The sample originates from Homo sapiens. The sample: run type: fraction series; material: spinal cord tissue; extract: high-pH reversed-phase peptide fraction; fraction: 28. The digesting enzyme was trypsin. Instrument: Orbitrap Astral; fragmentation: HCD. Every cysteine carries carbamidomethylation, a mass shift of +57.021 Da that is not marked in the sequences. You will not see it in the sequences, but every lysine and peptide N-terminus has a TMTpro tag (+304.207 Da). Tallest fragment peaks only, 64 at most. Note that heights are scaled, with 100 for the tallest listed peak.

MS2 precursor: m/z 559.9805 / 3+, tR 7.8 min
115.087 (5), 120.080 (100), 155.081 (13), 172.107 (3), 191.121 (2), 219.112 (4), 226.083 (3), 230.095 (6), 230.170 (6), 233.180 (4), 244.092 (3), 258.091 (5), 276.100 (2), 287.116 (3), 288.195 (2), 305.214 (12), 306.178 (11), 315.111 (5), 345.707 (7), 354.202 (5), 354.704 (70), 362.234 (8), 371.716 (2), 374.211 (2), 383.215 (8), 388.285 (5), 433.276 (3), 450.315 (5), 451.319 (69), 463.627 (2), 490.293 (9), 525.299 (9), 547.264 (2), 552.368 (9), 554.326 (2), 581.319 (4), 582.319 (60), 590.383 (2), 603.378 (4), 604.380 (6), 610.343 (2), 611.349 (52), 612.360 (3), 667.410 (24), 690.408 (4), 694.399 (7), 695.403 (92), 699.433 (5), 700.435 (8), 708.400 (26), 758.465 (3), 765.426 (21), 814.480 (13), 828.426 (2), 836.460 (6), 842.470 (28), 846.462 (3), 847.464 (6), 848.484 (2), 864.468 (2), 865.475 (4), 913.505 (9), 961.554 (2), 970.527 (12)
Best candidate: GYGLFAGPCK [0.99]
Modifications: only the fixed ones
Formula: C65[13C]14H122N14[15N]4O19S
Calculated mass: 1676.9205 Da
Error: -0.5 ppm
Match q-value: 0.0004
Protein: DNA-dependent protein kinase catalytic subunit (PRKDC, P78527)
Location: 365-374
Organism: Homo sapiens
Precursor neutral mass: 1676.920 Da
Order taken from the database: none
Peaks accounted for:
115.087 5 unknown
120.080 100 F immonium
155.081 13 internal GP
172.107 3 unknown
191.121 2 unknown
219.112 4 internal FA
226.083 3 unknown
230.095 6 internal PC-CO
230.170 6 unknown
233.180 4 unknown
244.092 3 unknown
258.091 5 internal PC
276.100 2 unknown
287.116 3 unknown
288.195 2 unknown
305.214 12 cleaved tag
306.178 11 y2^2
315.111 5 internal GPC
345.707 7 unknown
354.202 5 unknown
354.704 70 y3^2
362.234 8 b1
371.716 2 unknown
374.211 2 unknown
383.215 8 y4^2
388.285 5 unknown
433.276 3 unknown
450.315 5 unknown
451.319 69 y1
463.627 2 unknown
490.293 9 unknown
525.299 9 b2
547.264 2 unknown
552.368 9 unknown
554.326 2 a3
581.319 4 unknown
582.319 60 b3
590.383 2 unknown
603.378 4 unknown
604.380 6 unknown
610.343 2 unknown
611.349 52 y2
612.360 3 unknown
667.410 24 a4
690.408 4 unknown
694.399 7 unknown
695.403 92 b4
699.433 5 unknown
700.435 8 unknown
708.400 26 y3
758.465 3 unknown
765.426 21 y4
814.480 13 a5
828.426 2 unknown
836.460 6 y5
842.470 28 b5
846.462 3 unknown
847.464 6 unknown
848.484 2 unknown
864.468 2 unknown
865.475 4 unknown
913.505 9 b6
961.554 2 unknown
970.527 12 b7